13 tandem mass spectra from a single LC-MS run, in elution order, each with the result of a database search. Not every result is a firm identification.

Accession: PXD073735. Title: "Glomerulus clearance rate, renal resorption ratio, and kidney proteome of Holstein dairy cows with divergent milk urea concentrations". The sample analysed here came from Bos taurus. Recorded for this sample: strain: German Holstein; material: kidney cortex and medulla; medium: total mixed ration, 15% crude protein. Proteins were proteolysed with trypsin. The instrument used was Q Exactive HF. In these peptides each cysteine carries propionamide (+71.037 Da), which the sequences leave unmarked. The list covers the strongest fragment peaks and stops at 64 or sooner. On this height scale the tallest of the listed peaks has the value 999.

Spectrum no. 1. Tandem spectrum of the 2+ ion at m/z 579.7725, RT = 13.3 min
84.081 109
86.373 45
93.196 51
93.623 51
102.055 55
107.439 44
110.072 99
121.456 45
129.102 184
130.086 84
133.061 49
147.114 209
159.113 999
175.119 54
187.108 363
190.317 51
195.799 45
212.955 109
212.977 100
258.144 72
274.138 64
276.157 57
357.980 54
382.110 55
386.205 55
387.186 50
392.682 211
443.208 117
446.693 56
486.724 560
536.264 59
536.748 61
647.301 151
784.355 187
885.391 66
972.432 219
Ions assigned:
| m/z | ion |
|---|---|
| 147.11 | y1+ |
| 276.16 | y2+ |
| 647.30 | y5+ |
| 784.36 | y6+ |
| 392.68 | y6++ |
| 885.39 | y7+ |
| 443.21 | y7++ |
| 972.43 | y8+ |
| 486.72 | y8++ |
| 536.26 | y9++ |
| 187.11 | b2+ |
| 274.14 | b3+ |
| 129.10 | y1-H2O+ |
| 130.09 | y1-NH3+ |
| 258.14 | y2-H2O+ |
| 386.21 | y3-H2O+ |
| 387.19 | y3-NH3+ |
| 159.11 | a2+ |
| 84.08 | imm K-NH3 |
| 102.06 | imm E |
| 110.07 | imm H |
Peptide: SVSTHENQEK - near certain, 99%

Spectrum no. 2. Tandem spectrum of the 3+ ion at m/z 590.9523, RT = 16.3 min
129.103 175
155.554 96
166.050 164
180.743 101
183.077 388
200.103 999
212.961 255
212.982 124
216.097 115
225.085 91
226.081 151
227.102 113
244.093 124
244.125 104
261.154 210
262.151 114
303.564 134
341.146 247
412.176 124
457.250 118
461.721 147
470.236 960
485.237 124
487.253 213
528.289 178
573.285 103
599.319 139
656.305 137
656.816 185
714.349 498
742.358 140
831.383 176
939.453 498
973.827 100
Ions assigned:
| m/z | ion |
|---|---|
| 457.25 | y5+ |
| 528.29 | y6+ |
| 714.35 | y8+ |
| 200.10 | b3+ |
| 244.09 | int(DGA) |
Peptide: AAGRGDDGAGARADAAGGPR with an M+2 precursor - toss-up, 60%

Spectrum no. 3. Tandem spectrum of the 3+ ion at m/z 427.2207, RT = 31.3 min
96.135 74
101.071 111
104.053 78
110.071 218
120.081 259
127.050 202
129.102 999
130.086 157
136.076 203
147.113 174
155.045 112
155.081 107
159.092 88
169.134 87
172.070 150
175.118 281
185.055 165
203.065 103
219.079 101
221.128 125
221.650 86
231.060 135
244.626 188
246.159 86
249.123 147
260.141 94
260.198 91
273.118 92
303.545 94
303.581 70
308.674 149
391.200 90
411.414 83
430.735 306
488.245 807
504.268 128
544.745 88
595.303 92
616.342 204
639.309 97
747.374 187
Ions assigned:
| m/z | ion |
|---|---|
| 175.12 | y1+ |
| 488.25 | y4+ |
| 244.63 | y4++ |
| 616.34 | y5+ |
| 308.67 | y5++ |
| 747.37 | y6+ |
| 430.74 | y7++ |
| 504.27 | y8++ |
| 172.07 | b2+ |
| 273.12 | b3+ |
| 155.05 | b2-NH3+ |
| 221.13 | int(TF-CO) |
| 249.12 | int(TF) |
| 260.14 | int(MK) |
| 104.05 | imm M |
| 120.08 | imm F |
Peptide: GNTFLMKPSER - near certain, 99%

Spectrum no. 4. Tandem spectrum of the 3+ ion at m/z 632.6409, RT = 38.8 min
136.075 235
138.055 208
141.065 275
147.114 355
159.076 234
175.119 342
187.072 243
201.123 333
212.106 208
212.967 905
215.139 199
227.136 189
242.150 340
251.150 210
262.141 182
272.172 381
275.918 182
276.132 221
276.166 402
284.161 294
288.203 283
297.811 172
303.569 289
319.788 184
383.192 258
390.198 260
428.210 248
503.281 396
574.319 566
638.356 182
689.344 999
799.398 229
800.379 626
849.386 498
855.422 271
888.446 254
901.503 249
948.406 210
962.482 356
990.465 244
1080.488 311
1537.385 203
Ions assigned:
| m/z | ion |
|---|---|
| 147.11 | y1+ |
| 262.14 | y2+ |
| 390.20 | y3+ |
| 503.28 | y4+ |
| 574.32 | y5+ |
| 689.34 | y6+ |
| 888.45 | y8+ |
| 855.42 | y15++ |
| 187.07 | b2+ |
| 428.21 | b4+ |
| 799.40 | y7-H2O+ |
| 800.38 | y7-NH3+ |
| 990.47 | b9-H2O+ |
| 159.08 | a2+ |
Peptide: ADLQNHLDTAQN[Deamidated]ALQDK - near certain, 99%

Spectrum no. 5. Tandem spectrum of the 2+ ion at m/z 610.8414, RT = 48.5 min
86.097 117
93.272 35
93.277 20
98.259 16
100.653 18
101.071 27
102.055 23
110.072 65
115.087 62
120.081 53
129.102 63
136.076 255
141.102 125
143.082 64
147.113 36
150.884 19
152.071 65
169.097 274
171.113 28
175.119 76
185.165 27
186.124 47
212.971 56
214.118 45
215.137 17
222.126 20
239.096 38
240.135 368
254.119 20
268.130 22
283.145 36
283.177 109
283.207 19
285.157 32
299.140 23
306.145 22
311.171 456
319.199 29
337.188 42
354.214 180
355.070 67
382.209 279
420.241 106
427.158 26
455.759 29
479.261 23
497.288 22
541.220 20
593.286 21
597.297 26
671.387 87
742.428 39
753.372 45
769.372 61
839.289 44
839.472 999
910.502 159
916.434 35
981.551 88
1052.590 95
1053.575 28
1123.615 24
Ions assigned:
| m/z | ion |
|---|---|
| 175.12 | y1+ |
| 671.39 | y7+ |
| 742.43 | y8+ |
| 839.47 | y9+ |
| 420.24 | y9++ |
| 910.50 | y10+ |
| 455.76 | y10++ |
| 981.55 | y11+ |
| 1052.59 | y12+ |
| 1123.62 | y13+ |
| 169.10 | b2+ |
| 240.14 | b3+ |
| 311.17 | b4+ |
| 382.21 | b5+ |
| 479.26 | b6+ |
| 222.13 | b3-H2O+ |
| 141.10 | a2+ |
| 283.18 | a4+ |
| 354.21 | a5+ |
| 115.09 | int(AA-CO) |
| 143.08 | int(AA) |
| 214.12 | int(AAA) |
| 285.16 | int(AAAA) |
| 86.10 | imm L/I |
Peptide: PAAAAPAGPASLAR - near certain, 99%

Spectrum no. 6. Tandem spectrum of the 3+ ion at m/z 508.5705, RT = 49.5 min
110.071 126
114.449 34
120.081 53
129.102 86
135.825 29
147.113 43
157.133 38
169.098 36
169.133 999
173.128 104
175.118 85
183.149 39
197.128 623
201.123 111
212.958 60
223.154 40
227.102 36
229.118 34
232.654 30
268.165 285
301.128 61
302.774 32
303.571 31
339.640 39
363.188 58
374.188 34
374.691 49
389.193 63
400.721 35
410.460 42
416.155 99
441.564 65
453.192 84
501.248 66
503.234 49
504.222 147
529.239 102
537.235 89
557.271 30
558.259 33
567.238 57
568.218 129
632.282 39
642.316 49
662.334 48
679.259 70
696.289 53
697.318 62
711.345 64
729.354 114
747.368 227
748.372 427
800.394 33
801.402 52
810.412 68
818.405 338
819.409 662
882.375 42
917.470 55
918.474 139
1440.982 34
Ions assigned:
| m/z | ion |
|---|---|
| 175.12 | y1+ |
| 453.19 | y3+ |
| 227.10 | y3++ |
| 568.22 | y4+ |
| 696.29 | y5+ |
| 882.38 | y7+ |
| 229.12 | b2+ |
| 529.24 | b4+ |
| 642.32 | b5+ |
| 729.35 | b6+ |
| 389.19 | y3-CH4SO+ |
| 504.22 | y4-CH4SO+ |
| 632.28 | y5-CH4SO+ |
| 679.26 | y5-NH3+ |
| 558.26 | y9-NH3++ |
| 711.35 | b6-H2O+ |
| 810.41 | b7-H2O+ |
| 201.12 | a2+ |
| 501.25 | a4+ |
| 110.07 | imm H |
Peptide: LDYHISVQN[Deamidated]MM[Oxidation]R - toss-up, 50%; or LDYHISVQN[Deamidated]M[Oxidation]MR - toss-up, 45%

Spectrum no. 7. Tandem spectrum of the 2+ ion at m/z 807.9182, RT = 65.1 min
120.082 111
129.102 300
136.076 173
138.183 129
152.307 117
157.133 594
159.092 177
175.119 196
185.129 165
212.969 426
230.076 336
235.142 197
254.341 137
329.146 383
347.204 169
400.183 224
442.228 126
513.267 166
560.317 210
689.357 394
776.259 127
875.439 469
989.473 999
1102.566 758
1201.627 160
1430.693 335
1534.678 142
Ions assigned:
| m/z | ion |
|---|---|
| 175.12 | y1+ |
| 347.20 | y3+ |
| 560.32 | y5+ |
| 689.36 | y6+ |
| 875.44 | y7+ |
| 989.47 | y8+ |
| 1102.57 | y9+ |
| 1201.63 | y10+ |
| 159.09 | imm W |
Peptide: IWNVINWENVTAR - near certain, 99%

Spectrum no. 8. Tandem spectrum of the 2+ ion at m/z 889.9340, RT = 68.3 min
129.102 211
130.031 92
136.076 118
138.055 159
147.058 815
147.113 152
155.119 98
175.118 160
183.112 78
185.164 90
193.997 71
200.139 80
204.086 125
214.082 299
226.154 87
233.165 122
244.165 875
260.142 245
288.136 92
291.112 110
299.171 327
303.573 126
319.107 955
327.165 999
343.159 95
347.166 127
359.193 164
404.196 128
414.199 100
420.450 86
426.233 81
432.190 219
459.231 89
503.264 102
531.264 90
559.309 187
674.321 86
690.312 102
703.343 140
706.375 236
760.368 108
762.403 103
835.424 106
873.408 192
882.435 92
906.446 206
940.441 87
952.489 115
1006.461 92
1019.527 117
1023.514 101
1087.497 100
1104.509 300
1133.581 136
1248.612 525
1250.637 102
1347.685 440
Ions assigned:
| m/z | ion |
|---|---|
| 147.11 | y1+ |
| 244.17 | y2+ |
| 359.19 | y3+ |
| 559.31 | y5+ |
| 706.38 | y6+ |
| 835.42 | y7+ |
| 906.45 | y8+ |
| 1019.53 | y9+ |
| 1133.58 | y10+ |
| 1248.61 | y11+ |
| 1347.69 | y12+ |
| 319.11 | b3+ |
| 432.19 | b4+ |
| 531.26 | b5+ |
| 873.41 | b8+ |
| 129.10 | y1-H2O+ |
| 226.15 | y2-H2O+ |
| 291.11 | a3+ |
| 404.20 | a4+ |
| 503.26 | a5+ |
| 260.14 | int(CI-CO) |
| 288.14 | int(CI) |
| 299.17 | int(NLA) |
| 343.16 | int(N[Deamidated]NL) |
| 414.20 | int(N[Deamidated]NLA) |
Peptide: SGCIVN[Deamidated]NLAEFTVDPK - near certain, 98%

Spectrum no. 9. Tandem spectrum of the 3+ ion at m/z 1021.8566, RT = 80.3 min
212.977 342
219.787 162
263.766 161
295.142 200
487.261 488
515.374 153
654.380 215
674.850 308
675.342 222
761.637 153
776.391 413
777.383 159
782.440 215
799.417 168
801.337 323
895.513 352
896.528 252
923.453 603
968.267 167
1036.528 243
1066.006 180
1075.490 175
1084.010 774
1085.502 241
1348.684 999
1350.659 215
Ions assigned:
| m/z | ion |
|---|---|
| 487.26 | y5+ |
| 776.39 | y8+ |
| 923.45 | y9+ |
| 1036.53 | y10+ |
| 1348.68 | y14+ |
| 674.85 | y14++ |
| 1084.01 | y22++ |
| 654.38 | b7+ |
| 782.44 | b8+ |
| 895.51 | b9+ |
| 1075.49 | y22-NH3++ |
Peptide: VVLADGVQLPPGDYSTTPGGTLFSTTPGGTR with an M+2 precursor - very likely, 90%

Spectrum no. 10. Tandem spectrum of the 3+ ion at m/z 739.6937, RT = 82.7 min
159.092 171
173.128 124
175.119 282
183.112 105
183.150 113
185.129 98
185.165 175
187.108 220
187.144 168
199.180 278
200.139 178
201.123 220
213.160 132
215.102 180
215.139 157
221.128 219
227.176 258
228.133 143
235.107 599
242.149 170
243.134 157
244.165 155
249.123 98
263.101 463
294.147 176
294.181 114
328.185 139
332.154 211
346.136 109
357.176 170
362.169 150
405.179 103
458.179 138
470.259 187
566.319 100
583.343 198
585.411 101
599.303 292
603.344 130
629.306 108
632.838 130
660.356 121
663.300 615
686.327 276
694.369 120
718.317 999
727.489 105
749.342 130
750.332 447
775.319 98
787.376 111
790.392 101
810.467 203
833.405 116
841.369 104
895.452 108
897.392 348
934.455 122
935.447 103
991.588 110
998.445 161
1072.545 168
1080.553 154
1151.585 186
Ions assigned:
| m/z | ion |
|---|---|
| 294.15 | y2+ |
| 663.30 | y5+ |
| 332.15 | y5++ |
| 750.33 | y6+ |
| 897.39 | y7+ |
| 998.45 | y8+ |
| 227.18 | b2+ |
| 470.26 | b4+ |
| 583.34 | b5+ |
| 810.47 | b7+ |
| 405.18 | y3-H2O+ |
| 599.30 | y5-CH4SO+ |
| 833.41 | y7-CH4SO+ |
| 934.46 | y8-CH4SO+ |
| 566.32 | b5-NH3+ |
| 694.37 | b6-NH3+ |
| 199.18 | a2+ |
| 357.18 | int(LEN) |
| 362.17 | int(VFD) |
Peptide: ILENIQVFDFTFSPE[Methyl]EM[Oxidation]K - likely, 80%; or ILENIQVFDFTFSPEE[Methyl]M[Oxidation]K - long shot, 10%

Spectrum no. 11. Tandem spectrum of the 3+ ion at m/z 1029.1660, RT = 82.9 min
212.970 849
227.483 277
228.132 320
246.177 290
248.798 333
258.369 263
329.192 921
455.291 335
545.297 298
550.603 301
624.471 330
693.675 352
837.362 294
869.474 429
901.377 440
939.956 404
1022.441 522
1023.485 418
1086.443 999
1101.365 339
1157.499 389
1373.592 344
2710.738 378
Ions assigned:
| m/z | ion |
|---|---|
| 901.38 | y7+ |
| 1086.44 | y9+ |
| 1157.50 | y10+ |
| 455.29 | b4+ |
| 869.47 | b8+ |
| 329.19 | y3-CH4SO+ |
Peptide: KQVVIDGETCLLDILDTAGQEEYSAM[Oxidation]R with an M+1 precursor - toss-up, 60%

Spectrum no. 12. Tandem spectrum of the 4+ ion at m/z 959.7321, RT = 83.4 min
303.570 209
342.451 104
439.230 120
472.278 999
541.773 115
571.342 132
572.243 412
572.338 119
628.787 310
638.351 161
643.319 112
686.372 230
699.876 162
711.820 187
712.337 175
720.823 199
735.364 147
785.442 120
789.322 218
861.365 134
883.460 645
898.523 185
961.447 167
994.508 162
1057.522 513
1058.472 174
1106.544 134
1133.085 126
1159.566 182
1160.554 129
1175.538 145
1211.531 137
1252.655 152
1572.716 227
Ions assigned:
| m/z | ion |
|---|---|
| 472.28 | y4+ |
| 571.34 | y5+ |
| 686.37 | y6+ |
| 785.44 | y7+ |
| 898.52 | y8+ |
| 789.32 | b6+ |
| 572.24 | b9++ |
| 628.79 | b10++ |
| 1252.66 | y11-H2O+ |
| 720.82 | b12-H2O++ |
| 638.35 | int(PALENI) |
Peptide: NQFHDFPEQLTTLPALENINLEENEIVDVPVEK with an M+1 precursor - toss-up, 45%; or NQFHDFPEQLTTLPALENIN[Deamidated]LEENEIVDVPVEK - long shot, 20%; or NQFHDFPEQLTTLPALEN[Deamidated]INLEENEIVDVPVEK - long shot, 15%; or NQFHDFPEQLTTLPALENINLEEN[Deamidated]EIVDVPVEK - long shot, 10%

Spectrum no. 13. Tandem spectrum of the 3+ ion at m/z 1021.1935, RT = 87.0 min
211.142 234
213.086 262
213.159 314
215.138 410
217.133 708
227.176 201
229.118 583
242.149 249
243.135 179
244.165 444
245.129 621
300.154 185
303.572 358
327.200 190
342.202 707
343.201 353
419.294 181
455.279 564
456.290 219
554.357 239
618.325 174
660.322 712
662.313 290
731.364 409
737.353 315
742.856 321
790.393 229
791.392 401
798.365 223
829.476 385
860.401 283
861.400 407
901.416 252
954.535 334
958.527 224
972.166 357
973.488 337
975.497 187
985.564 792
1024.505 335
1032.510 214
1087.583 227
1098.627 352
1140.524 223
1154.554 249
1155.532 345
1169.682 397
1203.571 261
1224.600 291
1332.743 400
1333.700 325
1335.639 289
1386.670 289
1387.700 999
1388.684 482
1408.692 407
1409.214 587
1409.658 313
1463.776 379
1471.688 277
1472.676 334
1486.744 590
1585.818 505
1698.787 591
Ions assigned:
| m/z | ion |
|---|---|
| 244.17 | y2+ |
| 829.48 | y8+ |
| 985.56 | y10+ |
| 1169.68 | y12+ |
| 1332.74 | y13+ |
| 1463.78 | y14+ |
| 245.13 | b2+ |
| 618.33 | b5+ |
| 1155.53 | b10+ |
| 1409.21 | b26++ |
| 242.15 | y4-H2O++ |
| 342.20 | y6-H2O++ |
| 217.13 | a2+ |
| 327.20 | int(LGVG) |
Peptide: FPPLYSSYAELDTIMYALGVGASIKEPK with an M+1 precursor - very likely, 90%